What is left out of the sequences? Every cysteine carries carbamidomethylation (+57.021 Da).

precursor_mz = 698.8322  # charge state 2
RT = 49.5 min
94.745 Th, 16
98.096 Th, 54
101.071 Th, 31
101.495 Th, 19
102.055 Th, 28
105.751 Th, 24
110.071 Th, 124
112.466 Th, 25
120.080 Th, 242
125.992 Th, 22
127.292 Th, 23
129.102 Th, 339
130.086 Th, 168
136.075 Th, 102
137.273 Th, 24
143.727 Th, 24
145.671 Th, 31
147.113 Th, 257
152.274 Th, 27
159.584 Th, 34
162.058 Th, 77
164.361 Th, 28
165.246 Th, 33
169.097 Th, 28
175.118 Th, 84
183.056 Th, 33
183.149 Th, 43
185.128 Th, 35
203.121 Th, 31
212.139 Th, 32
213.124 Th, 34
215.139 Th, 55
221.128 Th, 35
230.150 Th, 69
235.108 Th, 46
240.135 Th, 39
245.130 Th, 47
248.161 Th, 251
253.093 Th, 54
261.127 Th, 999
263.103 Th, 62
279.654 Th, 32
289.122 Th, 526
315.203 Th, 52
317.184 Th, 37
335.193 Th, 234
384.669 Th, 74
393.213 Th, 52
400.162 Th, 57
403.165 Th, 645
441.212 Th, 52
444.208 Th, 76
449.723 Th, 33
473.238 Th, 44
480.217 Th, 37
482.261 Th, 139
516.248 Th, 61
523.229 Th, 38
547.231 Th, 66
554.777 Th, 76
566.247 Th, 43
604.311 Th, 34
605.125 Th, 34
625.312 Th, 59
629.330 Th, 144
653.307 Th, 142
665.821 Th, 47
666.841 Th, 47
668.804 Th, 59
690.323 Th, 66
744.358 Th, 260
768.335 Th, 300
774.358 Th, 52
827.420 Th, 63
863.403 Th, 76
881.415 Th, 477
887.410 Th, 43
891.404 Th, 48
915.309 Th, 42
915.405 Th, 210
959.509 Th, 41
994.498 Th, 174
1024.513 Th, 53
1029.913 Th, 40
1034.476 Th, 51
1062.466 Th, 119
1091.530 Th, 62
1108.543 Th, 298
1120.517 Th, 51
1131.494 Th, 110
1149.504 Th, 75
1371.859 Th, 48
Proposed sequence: [Acetyl]-M[Oxidation]VNLHDFFSTK
Confidence: 0.80
Other possibilities: nothing close
Assigned peaks: 110.071 imm. H, 120.080 imm. F, 129.102 y1-18, 130.086 y1-17, 147.113 y1, 162.058 a1, 230.150 y2-18, 235.108 internal-FS, 248.161 y2, 253.093 internal-HD, 261.127 a2, 263.103 internal-DF, 289.122 b2, 317.184 y3-18, 335.193 y3, 384.669 b6(2+), 400.162 internal-HDF, 403.165 b3, 441.212 y7(2+), 480.217 internal-NLHD, 482.261 y4, 516.248 b4, 523.229 b8-17(2+), 547.231 internal-HDFF, 554.777 y9(2+), 566.247 b9-18(2+), 604.311 y10(2+), 625.312 a5, 629.330 y5, 653.307 b5, 690.323 precursor-17(2+), 744.358 y6, 768.335 b6, 863.403 y7-18, 881.415 y7, 887.410 a7, 915.405 b7, 994.498 y8, 1034.476 a8, 1062.466 b8, 1108.543 y9, 1131.494 b9-18, 1149.504 b9

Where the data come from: Organism(s): Prevotella intermedia ATCC 25611 = DSM 20706. Recorded for this sample: strain: ATCC 25611; medium: brain-heart infusion and tryptic soy broth with hemin, vitamin K and cysteine; time: 24 h growth. Peptides were generated by digestion with trypsin. The mass spectrometer was Orbitrap Fusion Lumos.